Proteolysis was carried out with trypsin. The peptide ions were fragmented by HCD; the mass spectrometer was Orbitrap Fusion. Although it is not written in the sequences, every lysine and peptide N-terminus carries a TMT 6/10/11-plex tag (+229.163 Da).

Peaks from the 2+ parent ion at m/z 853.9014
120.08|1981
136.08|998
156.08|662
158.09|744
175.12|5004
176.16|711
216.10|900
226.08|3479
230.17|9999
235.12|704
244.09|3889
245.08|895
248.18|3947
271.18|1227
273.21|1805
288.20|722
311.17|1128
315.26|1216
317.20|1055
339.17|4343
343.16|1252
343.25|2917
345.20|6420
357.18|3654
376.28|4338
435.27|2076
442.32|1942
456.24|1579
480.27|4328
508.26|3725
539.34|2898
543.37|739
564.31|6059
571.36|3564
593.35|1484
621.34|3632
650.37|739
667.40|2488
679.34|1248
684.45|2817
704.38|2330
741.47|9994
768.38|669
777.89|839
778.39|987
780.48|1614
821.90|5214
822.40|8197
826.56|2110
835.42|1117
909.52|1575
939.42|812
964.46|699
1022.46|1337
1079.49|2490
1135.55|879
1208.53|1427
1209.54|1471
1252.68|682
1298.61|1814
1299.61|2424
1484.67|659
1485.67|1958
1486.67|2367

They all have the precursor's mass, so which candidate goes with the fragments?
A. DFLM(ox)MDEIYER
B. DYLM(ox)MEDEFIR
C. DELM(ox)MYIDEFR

B, i.e. DYLM(ox)MEDEFIR.

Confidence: confident, 98%
Matched peaks:
y1: 175.12
y2: 288.20
y3: 435.27
y4: 564.31
y5: 679.34
y7: 939.42
b1: 345.20
b2: 508.26
b3: 621.34
b4: 768.38
y1-NH3: 158.09
y2-NH3: 271.18
y8-CH4SO: 1022.46
y9-CH4SO: 1135.55
y10-CH4SO: 1298.61
b4-CH4SO: 704.38
b5-CH4SO: 835.42
b6-CH4SO: 964.46
b7-CH4SO: 1079.49
b8-CH4SO: 1208.53
a1: 317.20
a2: 480.27
a3: 593.35
parent-CH4SO^2: 821.90
imm. F: 120.08
imm. Y: 136.08
tag ion: 230.17
parent-CH4SO^2+i: 822.40
b8-CH4SO+i: 1209.54
y10-CH4SO+i: 1299.61